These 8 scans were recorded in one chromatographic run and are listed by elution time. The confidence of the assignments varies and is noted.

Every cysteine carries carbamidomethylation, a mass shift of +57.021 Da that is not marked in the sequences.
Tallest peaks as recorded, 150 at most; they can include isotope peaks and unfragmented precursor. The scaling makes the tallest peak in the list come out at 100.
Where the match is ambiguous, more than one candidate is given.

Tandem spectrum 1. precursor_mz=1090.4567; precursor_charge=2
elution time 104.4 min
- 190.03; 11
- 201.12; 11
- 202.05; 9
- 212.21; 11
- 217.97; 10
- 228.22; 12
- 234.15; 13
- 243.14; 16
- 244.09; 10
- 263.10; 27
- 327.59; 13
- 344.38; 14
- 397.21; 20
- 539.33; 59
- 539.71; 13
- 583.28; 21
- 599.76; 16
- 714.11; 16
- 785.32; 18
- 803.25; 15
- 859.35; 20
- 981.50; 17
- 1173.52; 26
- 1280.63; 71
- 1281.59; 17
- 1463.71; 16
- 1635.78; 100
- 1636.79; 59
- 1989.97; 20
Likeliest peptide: FDLEEDQELQM(+15.99)SDADYSK picked at isotope +1, highly likely, 90%
Formula: C91H135N21O39S; Taxon: Bdellovibrio bacteriovorus; Residues the ladder does not order: F1-D2, L3-E8, L9-M11, S12-D13, A14-D15, S17-K18
Fragment annotation: 263.10 -> b2; 1173.52 -> y10; 583.28 -> y5; 859.35 -> b7-H2O; 397.21 -> y3; 785.32 -> y7; 234.15 -> y2

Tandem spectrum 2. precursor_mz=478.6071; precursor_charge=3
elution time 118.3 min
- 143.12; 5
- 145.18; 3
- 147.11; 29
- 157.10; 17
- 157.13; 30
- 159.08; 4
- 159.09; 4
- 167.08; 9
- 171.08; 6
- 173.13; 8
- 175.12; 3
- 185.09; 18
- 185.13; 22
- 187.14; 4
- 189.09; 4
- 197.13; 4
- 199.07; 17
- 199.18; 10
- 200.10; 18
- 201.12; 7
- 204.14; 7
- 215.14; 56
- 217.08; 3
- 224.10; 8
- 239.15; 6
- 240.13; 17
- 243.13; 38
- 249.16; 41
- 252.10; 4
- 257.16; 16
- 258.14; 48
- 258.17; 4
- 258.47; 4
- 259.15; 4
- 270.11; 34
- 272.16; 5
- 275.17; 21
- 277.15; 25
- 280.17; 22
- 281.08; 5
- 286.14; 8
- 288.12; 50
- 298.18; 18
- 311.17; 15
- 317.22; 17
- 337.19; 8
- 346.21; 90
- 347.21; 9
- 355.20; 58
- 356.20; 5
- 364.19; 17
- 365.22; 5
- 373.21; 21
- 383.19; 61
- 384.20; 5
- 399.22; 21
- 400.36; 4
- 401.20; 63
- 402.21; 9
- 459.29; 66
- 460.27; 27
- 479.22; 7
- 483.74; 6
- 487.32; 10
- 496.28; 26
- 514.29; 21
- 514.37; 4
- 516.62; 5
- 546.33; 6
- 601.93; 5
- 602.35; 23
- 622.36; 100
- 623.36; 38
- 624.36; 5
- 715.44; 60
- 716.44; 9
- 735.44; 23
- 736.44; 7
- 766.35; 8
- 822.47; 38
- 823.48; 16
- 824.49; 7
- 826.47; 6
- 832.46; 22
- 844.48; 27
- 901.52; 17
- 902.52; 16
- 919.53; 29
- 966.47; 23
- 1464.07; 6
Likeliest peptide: ESAIIPSLYIAQK picked at isotope +1, almost certain, 99%
Formula: C66H109N15O20; Residues the ladder does not order: E1-A3
Fragment annotation: 622.36 -> y5; 346.21 -> y3; 459.29 -> y4; 401.20 -> b4; 383.19 -> b4-H2O; 288.12 -> b3; 258.14 -> y2-NH3; 249.16 -> internal LY-CO; 623.36 -> y5 iso1; 822.47 -> y7; 270.11 -> b3-H2O; 157.13 -> internal AI-CO; 919.53 -> y8; 147.11 -> y1; 460.27 -> y8²⁺; 496.28 -> b5-H2O; 277.15 -> internal LY; 735.44 -> y6; 185.13 -> internal AI; 280.17 -> internal IPS-H2O; 275.17 -> y2; 373.21 -> a4; 514.29 -> b5; 200.10 -> internal AQ; 298.18 -> internal IPS; 185.09 -> internal PS; 199.07 -> b2-H2O; 157.10 -> internal PS-CO; 901.52 -> y8-H2O; 364.19 -> internal SLY; 902.52 -> y8-H2O iso1; 257.16 -> y2-H2O; 823.48 -> y7 iso1; 167.08 -> internal PS-H2O; 402.21 -> b4 iso1; 347.21 -> y3 iso1; 173.13 -> internal SL-CO; 201.12 -> internal SL; 736.44 -> y6 iso1; 272.16 -> internal SAI; 384.20 -> b4-H2O iso1; 624.36 -> y5 iso2; 259.15 -> y2-NH3 iso1; 258.17 -> y2-H2O iso1; 189.09 -> a2; 159.08 -> internal SA

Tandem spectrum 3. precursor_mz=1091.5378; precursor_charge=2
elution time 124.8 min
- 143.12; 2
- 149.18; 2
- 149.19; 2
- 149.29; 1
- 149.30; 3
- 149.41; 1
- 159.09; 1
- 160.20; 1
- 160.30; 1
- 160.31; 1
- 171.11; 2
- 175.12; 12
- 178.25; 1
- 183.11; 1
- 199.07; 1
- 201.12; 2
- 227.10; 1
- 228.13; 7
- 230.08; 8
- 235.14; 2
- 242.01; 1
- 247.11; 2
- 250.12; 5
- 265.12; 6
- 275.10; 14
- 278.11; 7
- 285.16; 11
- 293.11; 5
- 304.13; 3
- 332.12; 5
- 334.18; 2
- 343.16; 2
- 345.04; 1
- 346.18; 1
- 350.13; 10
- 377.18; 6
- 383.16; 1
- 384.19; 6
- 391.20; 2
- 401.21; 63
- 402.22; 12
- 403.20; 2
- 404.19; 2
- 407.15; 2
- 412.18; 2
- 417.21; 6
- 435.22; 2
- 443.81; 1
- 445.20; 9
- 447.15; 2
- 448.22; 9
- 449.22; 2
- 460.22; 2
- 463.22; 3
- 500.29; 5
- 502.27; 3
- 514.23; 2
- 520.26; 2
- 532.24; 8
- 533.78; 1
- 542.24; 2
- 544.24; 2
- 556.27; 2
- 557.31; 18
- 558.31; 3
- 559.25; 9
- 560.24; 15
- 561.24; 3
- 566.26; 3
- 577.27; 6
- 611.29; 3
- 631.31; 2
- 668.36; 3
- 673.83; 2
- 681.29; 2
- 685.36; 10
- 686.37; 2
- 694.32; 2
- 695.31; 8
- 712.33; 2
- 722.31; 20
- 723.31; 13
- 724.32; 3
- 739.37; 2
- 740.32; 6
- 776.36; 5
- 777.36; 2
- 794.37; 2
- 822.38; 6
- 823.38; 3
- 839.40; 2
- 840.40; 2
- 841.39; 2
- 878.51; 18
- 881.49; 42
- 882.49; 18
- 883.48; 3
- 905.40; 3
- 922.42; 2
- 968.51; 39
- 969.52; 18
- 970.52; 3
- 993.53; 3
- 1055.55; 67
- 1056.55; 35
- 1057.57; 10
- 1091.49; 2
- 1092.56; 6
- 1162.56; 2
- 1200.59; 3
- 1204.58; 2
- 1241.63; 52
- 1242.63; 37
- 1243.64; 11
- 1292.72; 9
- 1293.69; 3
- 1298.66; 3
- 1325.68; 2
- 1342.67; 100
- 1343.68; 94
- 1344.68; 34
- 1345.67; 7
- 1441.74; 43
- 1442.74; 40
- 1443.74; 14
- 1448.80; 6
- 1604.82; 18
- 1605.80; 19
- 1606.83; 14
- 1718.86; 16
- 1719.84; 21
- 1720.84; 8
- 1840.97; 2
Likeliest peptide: EYGLNYVTWSSPVQGVPER picked at isotope +1, almost certain, 99%
Formula: C99H145N25O31; Taxon: Bdellovibrio bacteriovorus; Residues the ladder does not order: E1-Y2, P12-V13, P17-E18
Fragment annotation: 1342.67 -> y12; 1343.68 -> y12 iso1; 1055.55 -> y10; 401.21 -> y3; 1241.63 -> y11; 1441.74 -> y13; 881.49 -> y8; 1442.74 -> y13 iso1; 968.51 -> y9; 1242.63 -> y11 iso1; 1056.55 -> y10 iso1; 1344.68 -> y12 iso2; 722.31 -> b6-H2O; 1604.82 -> y14; 557.31 -> y5; 882.49 -> y8 iso1; 969.52 -> y9 iso1; 1718.86 -> y15; 560.24 -> b5-NH3; 1443.74 -> y13 iso2; 275.10 -> b2-H2O; 723.31 -> b6-H2O iso1; 402.22 -> y3 iso1; 175.12 -> y1; 1243.64 -> y11 iso2; 285.16 -> internal GLN; 350.13 -> b3; 685.36 -> y6; 559.25 -> b5-H2O; 445.20 -> b4-H2O; 228.13 -> internal LN; 278.11 -> internal NY; 384.19 -> y3-NH3; 577.27 -> b5; 822.38 -> b7-NH3; 740.32 -> b6; 377.18 -> internal NYV; 265.12 -> a2; 250.12 -> internal NY-CO; 500.29 -> y4; 293.11 -> b2; 332.12 -> b3-H2O; 970.52 -> y9 iso2; 724.32 -> b6-H2O iso2; 561.24 -> b5-NH3 iso1; 558.31 -> y5 iso1; 823.38 -> b7-NH3 iso1; 463.22 -> b4; 435.22 -> a4; 840.40 -> b7 iso1; 922.42 -> b8-H2O; 143.12 -> internal GL-CO; 686.37 -> y6 iso1; 839.40 -> b7; 712.33 -> a6; 391.20 -> internal LNY; 171.11 -> internal GL; 201.12 -> internal VT; 334.18 -> internal YGL; 159.09 -> immonium W; 227.10 -> internal PE; 183.11 -> internal VT-H2O

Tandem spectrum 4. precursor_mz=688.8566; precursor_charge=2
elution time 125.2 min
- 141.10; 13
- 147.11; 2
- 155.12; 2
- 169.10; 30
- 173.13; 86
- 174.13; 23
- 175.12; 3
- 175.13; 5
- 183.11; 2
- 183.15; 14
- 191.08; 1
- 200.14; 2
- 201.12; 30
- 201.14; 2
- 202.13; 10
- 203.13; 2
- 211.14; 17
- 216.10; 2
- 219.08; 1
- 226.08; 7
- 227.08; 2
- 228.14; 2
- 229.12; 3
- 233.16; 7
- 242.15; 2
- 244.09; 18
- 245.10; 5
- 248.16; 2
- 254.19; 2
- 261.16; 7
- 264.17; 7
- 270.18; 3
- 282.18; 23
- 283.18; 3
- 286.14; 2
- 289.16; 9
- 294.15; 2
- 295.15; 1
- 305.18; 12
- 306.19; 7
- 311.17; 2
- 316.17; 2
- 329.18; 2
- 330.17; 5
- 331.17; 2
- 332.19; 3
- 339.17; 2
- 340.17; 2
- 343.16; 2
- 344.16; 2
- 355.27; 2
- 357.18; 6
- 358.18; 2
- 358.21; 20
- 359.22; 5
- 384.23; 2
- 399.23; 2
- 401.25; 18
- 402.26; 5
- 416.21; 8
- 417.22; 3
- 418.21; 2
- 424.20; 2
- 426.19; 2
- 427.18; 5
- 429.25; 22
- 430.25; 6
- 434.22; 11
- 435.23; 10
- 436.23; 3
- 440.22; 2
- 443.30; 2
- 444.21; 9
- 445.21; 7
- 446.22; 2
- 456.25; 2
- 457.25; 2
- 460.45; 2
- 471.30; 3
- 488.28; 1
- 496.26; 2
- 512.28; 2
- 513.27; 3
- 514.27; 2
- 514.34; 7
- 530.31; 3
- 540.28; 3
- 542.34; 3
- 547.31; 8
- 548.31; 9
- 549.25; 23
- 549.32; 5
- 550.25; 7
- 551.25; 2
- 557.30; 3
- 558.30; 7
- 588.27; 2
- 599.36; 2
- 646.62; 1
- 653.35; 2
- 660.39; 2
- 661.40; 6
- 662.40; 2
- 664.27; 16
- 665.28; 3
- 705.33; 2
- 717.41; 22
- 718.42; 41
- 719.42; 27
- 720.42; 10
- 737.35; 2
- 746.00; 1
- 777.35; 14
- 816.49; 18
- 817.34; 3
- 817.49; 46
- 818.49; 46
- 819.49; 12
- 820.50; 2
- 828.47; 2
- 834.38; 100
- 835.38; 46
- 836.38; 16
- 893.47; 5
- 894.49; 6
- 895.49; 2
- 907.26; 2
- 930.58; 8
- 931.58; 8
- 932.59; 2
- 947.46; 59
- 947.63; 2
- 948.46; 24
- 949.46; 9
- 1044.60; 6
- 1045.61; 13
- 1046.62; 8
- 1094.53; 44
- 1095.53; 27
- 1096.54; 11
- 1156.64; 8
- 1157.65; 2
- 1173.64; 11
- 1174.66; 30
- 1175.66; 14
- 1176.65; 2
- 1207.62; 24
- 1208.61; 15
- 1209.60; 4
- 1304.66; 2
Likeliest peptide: APLFIGIDMEGGR picked at isotope +1, almost certain, 99%
Formula: C61H98N16O18S; Residues the ladder does not order: none
Fragment annotation: 834.38 -> y8; 947.46 -> y9; 835.38 -> y8 iso1; 1094.53 -> y10; 169.10 -> b2; 1095.53 -> y10 iso1; 1207.62 -> y11; 948.46 -> y9 iso1; 549.25 -> y5; 282.18 -> b3; 429.25 -> b4; 358.21 -> internal PLF; 244.09 -> internal EGG; 401.25 -> a4; 664.27 -> y6; 836.38 -> y8 iso2; 777.35 -> y7; 141.10 -> a2; 1096.54 -> y10 iso2; 289.16 -> y3; 949.46 -> y9 iso2; 226.08 -> internal EGG-H2O; 550.25 -> y5 iso1; 514.34 -> a5; 264.17 -> b3-H2O; 430.25 -> b4 iso1; 245.10 -> internal EGG iso1; 359.22 -> internal PLF iso1; 402.26 -> a4 iso1; 817.34 -> y8-NH3; 283.18 -> b3 iso1; 175.12 -> y1; 665.28 -> y6 iso1; 471.30 -> internal PLFI; 542.34 -> b5; 254.19 -> a3; 418.21 -> y4; 286.14 -> internal GID; 227.08 -> internal EGG-H2O iso1; 399.23 -> internal IGID; 1304.66 -> y12; 551.25 -> y5 iso2; 599.36 -> b6

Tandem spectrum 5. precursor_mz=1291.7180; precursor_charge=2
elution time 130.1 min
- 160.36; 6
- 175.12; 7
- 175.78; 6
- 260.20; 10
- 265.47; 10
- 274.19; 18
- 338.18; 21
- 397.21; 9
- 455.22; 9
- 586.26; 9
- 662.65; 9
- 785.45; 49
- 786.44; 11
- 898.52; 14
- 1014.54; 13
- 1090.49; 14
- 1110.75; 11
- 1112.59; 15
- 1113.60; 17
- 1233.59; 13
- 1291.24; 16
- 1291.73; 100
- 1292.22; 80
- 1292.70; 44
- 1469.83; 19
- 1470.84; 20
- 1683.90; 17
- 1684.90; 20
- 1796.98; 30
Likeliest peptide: KLELSLGFSHPVIFDIPEGIEIK picked at isotope +1, about even, 60% or other, about even, 40%
Fragment annotation: 785.45 -> y7; 1796.98 -> b16; 1470.84 -> y13 iso1; 1684.90 -> b15 iso1; 1469.83 -> y13; 1683.90 -> b15; 898.52 -> y8; 260.20 -> y2; 397.21 -> internal IPEG

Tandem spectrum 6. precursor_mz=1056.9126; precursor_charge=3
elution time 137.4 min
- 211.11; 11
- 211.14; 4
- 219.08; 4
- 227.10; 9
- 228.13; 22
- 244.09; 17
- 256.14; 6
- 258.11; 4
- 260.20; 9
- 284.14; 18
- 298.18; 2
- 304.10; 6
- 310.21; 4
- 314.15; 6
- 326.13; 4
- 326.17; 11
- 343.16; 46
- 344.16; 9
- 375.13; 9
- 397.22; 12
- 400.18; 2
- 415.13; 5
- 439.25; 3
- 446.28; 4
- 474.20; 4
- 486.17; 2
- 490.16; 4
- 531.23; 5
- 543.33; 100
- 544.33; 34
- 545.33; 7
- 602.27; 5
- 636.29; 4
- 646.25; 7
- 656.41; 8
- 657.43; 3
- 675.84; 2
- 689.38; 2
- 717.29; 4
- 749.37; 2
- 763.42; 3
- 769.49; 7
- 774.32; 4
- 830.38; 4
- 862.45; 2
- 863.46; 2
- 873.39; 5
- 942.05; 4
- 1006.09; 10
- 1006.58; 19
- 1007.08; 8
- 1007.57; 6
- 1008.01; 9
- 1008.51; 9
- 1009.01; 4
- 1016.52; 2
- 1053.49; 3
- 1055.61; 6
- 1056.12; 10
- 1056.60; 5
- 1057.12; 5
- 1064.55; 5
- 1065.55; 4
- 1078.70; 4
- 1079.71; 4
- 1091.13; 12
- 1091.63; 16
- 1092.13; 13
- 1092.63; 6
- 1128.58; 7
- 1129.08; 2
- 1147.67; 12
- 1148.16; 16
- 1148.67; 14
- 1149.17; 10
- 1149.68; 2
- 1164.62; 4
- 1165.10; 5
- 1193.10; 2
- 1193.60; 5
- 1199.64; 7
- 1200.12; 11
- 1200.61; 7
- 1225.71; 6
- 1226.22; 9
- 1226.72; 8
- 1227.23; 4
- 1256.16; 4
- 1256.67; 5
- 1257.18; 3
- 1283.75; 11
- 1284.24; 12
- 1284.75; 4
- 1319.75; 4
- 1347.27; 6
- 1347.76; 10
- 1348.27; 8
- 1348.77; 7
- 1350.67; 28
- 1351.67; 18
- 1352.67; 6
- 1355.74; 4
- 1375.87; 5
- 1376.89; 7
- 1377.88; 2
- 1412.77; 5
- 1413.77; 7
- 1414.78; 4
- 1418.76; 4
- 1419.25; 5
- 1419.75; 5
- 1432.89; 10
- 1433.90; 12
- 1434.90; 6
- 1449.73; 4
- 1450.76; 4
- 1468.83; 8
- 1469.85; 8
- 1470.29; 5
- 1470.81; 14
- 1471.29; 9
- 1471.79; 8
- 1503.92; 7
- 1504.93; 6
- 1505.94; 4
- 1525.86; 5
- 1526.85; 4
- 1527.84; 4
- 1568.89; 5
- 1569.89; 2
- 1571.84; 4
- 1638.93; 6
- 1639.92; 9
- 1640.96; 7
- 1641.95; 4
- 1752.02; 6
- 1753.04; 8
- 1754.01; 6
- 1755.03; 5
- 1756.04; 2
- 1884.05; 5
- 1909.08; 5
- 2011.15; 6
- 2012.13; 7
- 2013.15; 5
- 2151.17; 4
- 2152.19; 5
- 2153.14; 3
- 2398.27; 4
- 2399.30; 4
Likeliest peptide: VQDMGADGVIAVGAGAGGHAGPISPLVLIPWLK picked at isotope +2, almost certain, 99%
Formula: C144H232N38O40S; Taxon: Bdellovibrio bacteriovorus; Residues the ladder does not order: V1-Q2, A11-V12, G13-A14, G15-G18, P22-S24, P25-V27, L32-K33
Fragment annotation: 543.33 -> y4; 343.16 -> b3; 544.33 -> y4 iso1; 228.13 -> b2; 1006.58 -> y21²⁺ iso1; 284.14 -> internal PW; 244.09 -> internal QD; 1091.63 -> y23²⁺ iso1; 1092.13 -> y23²⁺ iso2; 1433.90 -> y13 iso1; 1091.13 -> y23²⁺; 397.22 -> internal IPW; 1147.67 -> y24²⁺; 211.11 -> b2-NH3; 1347.76 -> y29²⁺ iso1; 1006.09 -> y21²⁺; 1432.89 -> y13; 344.16 -> b3 iso1; 375.13 -> internal QDM; 260.20 -> y2; 1007.08 -> y21²⁺ iso2; 1348.27 -> y29²⁺ iso2; 656.41 -> y5; 769.49 -> y6; 1503.92 -> y14; 545.33 -> y4 iso2; 1348.77 -> y29²⁺ iso3; 1640.96 -> y15; 1199.64 -> b27²⁺; 1092.63 -> y23²⁺ iso3; 1504.93 -> y14 iso1; 1434.90 -> y13 iso2; 256.14 -> internal PW-CO; 1225.71 -> y26²⁺; 304.10 -> internal DMG; 2011.15 -> y21; 1347.27 -> y29²⁺; 873.39 -> b9; 1470.29 -> y31²⁺; 1412.77 -> y30²⁺; 1375.87 -> y12; 1256.67 -> b28²⁺ iso1; 602.27 -> b6; 531.23 -> b5; 2398.27 -> b27; 942.05 -> y19²⁺; 1078.70 -> y9; 717.29 -> b7; 1641.95 -> y15 iso1; 310.21 -> internal PLV; 446.28 -> y3; 326.13 -> b3-NH3; 474.20 -> b4; 211.14 -> internal PI; 774.32 -> b8; 1256.16 -> b28²⁺; 1505.94 -> y14 iso2; 1257.18 -> b28²⁺ iso2; 298.18 -> internal PIS

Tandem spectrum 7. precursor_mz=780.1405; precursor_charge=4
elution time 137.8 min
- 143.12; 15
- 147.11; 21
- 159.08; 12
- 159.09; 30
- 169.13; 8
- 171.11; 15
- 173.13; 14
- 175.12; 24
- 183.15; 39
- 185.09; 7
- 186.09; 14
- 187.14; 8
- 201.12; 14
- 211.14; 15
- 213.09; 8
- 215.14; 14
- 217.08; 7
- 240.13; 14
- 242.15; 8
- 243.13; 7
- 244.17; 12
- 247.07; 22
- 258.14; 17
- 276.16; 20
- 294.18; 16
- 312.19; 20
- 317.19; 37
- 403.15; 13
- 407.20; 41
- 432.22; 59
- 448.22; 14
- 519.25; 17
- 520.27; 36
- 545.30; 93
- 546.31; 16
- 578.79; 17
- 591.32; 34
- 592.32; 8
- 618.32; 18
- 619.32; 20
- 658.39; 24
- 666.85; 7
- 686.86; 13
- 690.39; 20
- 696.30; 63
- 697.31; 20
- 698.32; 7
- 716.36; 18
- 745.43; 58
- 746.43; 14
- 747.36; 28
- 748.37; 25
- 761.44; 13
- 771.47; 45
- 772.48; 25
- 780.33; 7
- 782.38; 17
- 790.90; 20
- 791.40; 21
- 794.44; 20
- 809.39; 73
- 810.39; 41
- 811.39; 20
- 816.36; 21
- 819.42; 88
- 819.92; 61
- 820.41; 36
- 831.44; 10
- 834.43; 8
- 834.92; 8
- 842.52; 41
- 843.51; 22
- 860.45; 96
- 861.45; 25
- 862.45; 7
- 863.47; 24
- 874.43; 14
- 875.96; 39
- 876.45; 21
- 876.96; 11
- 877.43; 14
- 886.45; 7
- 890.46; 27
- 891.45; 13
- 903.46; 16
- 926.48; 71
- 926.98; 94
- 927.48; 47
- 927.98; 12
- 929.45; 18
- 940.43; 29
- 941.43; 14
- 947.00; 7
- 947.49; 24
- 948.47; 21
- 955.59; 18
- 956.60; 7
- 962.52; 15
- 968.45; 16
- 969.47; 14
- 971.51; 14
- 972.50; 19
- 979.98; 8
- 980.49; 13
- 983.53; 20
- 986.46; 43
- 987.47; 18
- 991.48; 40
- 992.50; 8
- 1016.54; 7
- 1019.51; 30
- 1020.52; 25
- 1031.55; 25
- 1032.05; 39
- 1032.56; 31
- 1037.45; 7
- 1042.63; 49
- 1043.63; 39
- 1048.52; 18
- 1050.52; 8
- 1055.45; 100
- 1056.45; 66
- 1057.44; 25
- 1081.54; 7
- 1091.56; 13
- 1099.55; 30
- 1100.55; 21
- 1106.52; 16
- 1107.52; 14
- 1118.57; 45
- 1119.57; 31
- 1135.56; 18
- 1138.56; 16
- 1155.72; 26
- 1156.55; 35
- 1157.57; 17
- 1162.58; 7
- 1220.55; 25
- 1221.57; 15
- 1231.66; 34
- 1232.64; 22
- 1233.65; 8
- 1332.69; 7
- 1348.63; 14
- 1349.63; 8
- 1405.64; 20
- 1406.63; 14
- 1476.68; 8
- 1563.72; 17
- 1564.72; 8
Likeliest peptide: KYESGMIMDPITLGPDHLVEEAVALMEK picked at isotope +1, almost certain, 99%
Formula: C137H222N32O44S3; Taxon: Bdellovibrio bacteriovorus; Residues the ladder does not order: K1-M6, P10-I11, P15-H17, E21-A22, A24-L25
Fragment annotation: 1055.45 -> b9; 926.98 -> y17²⁺ iso1; 819.42 -> y15²⁺; 809.39 -> b7; 926.48 -> y17²⁺; 1056.45 -> b9 iso1; 696.30 -> b6; 819.92 -> y15²⁺ iso1; 927.48 -> y17²⁺ iso2; 1118.57 -> y10; 407.20 -> y3; 810.39 -> b7 iso1; 991.48 -> b18-NH3²⁺; 1032.05 -> y19²⁺ iso1; 875.96 -> y16²⁺; 820.41 -> y15²⁺ iso2; 591.32 -> y5; 1231.66 -> y11; 1119.57 -> y10 iso1; 1032.56 -> y19²⁺ iso2; 1019.51 -> y9; 940.43 -> b8; 890.46 -> y8; 1031.55 -> y19²⁺; 876.45 -> y16²⁺ iso1; 147.11 -> y1; 790.90 -> y14²⁺; 811.39 -> b7 iso2; 697.31 -> b6 iso1; 276.16 -> y2; 312.19 -> internal PIT; 690.39 -> y6; 782.38 -> y14-NH3²⁺; 258.14 -> y2-H2O; 294.18 -> internal PIT-H2O; 941.43 -> b8 iso1; 1348.63 -> b12-H2O; 891.45 -> y8 iso1; 927.98 -> y17²⁺ iso3; 876.96 -> y16²⁺ iso2; 1349.63 -> b12-H2O iso1; 592.32 -> y5 iso1; 242.15 -> internal AVA; 1037.45 -> b9-H2O

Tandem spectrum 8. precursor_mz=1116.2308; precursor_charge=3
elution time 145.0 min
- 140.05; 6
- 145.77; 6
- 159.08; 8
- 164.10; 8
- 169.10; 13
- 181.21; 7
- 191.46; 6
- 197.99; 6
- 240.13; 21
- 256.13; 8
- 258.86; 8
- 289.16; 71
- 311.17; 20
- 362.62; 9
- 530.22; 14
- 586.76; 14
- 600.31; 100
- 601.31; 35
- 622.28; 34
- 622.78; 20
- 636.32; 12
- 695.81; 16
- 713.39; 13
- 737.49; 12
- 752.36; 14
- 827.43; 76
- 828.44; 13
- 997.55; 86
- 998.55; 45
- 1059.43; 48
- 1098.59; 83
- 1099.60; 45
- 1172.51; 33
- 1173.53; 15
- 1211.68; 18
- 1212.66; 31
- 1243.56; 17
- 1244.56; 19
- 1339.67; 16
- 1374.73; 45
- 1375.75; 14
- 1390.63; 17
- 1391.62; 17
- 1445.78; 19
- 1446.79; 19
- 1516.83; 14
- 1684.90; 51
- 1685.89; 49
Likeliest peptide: VGEPEEM(+15.99)AEAIAFLASPAAAYITGINLPVDGGR picked at isotope +1, highly likely, 90%
Formula: C148H233N37O49S; Taxon: Bdellovibrio bacteriovorus; Residues the ladder does not order: V1-A10, L14-S16, P17-A18, G24-I25, P28-D30, G31-R33
Fragment annotation: 600.31 -> y6; 997.55 -> y10; 1098.59 -> y11; 827.43 -> y8; 289.16 -> y3; 1684.90 -> y17; 1685.89 -> y17 iso1; 1059.43 -> b10; 1099.60 -> y11 iso1; 998.55 -> y10 iso1; 1374.73 -> y13; 601.31 -> y6 iso1; 1172.51 -> b11; 240.13 -> internal PAA; 311.17 -> internal PAAA; 1445.78 -> y14; 1244.56 -> b12 iso1; 1446.79 -> y14 iso1; 1211.68 -> y12; 1243.56 -> b12; 1390.63 -> b13; 1173.53 -> b11 iso1; 1516.83 -> y15; 1375.75 -> y13 iso1; 713.39 -> y7; 169.10 -> internal PA; 828.44 -> y8 iso1; 256.13 -> internal ASP; 159.08 -> internal AS

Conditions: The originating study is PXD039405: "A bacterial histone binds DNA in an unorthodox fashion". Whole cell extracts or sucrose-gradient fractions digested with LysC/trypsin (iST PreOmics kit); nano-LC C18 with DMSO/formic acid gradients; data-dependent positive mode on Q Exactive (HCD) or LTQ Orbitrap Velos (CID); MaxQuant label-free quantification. Sample details: organism: Bdellovibrio bacteriovorus; material: cells; extract: whole cell extract; method: Q Exactive, HCD, 120 min gradient. Digestion of the proteins employed trypsin. Peptide fragmentation: HCD.